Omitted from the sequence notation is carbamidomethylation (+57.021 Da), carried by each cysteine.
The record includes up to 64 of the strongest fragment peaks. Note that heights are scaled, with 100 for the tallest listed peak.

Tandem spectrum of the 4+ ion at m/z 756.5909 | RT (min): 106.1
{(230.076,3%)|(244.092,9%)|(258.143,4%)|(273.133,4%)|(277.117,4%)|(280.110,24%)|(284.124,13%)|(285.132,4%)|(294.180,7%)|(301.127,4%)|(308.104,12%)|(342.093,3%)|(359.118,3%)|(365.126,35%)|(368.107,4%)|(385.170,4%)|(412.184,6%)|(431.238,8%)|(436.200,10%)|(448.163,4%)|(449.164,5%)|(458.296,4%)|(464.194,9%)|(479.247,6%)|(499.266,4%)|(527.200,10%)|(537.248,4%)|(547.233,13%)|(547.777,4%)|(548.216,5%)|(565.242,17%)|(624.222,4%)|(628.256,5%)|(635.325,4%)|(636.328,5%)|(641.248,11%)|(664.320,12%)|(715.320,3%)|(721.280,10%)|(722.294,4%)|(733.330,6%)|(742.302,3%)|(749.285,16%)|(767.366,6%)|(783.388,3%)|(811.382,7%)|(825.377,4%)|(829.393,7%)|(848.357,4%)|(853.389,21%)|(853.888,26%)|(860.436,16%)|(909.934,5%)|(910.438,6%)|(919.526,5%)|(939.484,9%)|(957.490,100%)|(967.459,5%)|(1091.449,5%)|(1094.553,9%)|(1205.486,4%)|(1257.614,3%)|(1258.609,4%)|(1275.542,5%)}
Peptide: CFGVTPADQDNIGDFEYHPPQGFHFK
Estimated probability: 0.99
Theoretical neutral mass: 3022.3344 Da | Mass error: +0.0 ppm | Explained intensity: 78% | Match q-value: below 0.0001 | Source protein: ATP1B (MEDL_16794, A0A8S3R2X9) | Residues: 230-255 | Organism: Mytilus edulis | Stretches of unproven order: C1-F2, P6-A7, Q9-D10, G13-D14, F15-E16, P20-Q21, G22-F23, F25-K26
Identified fragments:
{(230.076,3%) internal DN|(244.092,9%) internal DQ|(258.143,4%) internal GVT|(273.133,4%) internal YH-CO|(277.117,4%) internal FE|(280.110,24%) a2|(284.124,13%) internal PAD|(285.132,4%) internal FH|(294.180,7%) y2|(301.127,4%) internal YH|(308.104,12%) b2|(342.093,3%) ?|(359.118,3%) internal DQD|(365.126,35%) b3|(368.107,4%) ?|(385.170,4%) internal TPAD|(412.184,6%) internal PADQ|(431.238,8%) y3|(436.200,10%) a4|(448.163,4%) ?|(449.164,5%) internal GDFE|(458.296,4%) ?|(464.194,9%) b4|(479.247,6%) y8^2|(499.266,4%) ?|(527.200,10%) ?|(537.248,4%) a5|(547.233,13%) b5-H2O|(547.777,4%) y9^2|(548.216,5%) ?|(565.242,17%) b5|(624.222,4%) ?|(628.256,5%) ?|(635.325,4%) y5|(636.328,5%) ?|(641.248,11%) internal PADQDN|(664.320,12%) internal PPQGFH|(715.320,3%) b7-H2O|(721.280,10%) ?|(722.294,4%) ?|(733.330,6%) b7|(742.302,3%) ?|(749.285,16%) ?|(767.366,6%) y12^2|(783.388,3%) ?|(811.382,7%) ?|(825.377,4%) ?|(829.393,7%) ?|(848.357,4%) b8|(853.389,21%) y14^2|(853.888,26%) y14^2 13C|(860.436,16%) y7|(909.934,5%) y15^2|(910.438,6%) y15^2 13C|(919.526,5%) ?|(939.484,9%) ?|(957.490,100%) y8|(967.459,5%) ?|(1091.449,5%) b10|(1094.553,9%) y9|(1205.486,4%) b11|(1257.614,3%) y10|(1258.609,4%) y10 13C|(1275.542,5%) ?}

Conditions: Organism: Mytilus edulis. Sample conditions: material: digestive gland mitochondria; extract: phosphoprotein enrichment; treatment: normoxic control. Protease for the digest: trypsin. Data acquired on Q Exactive.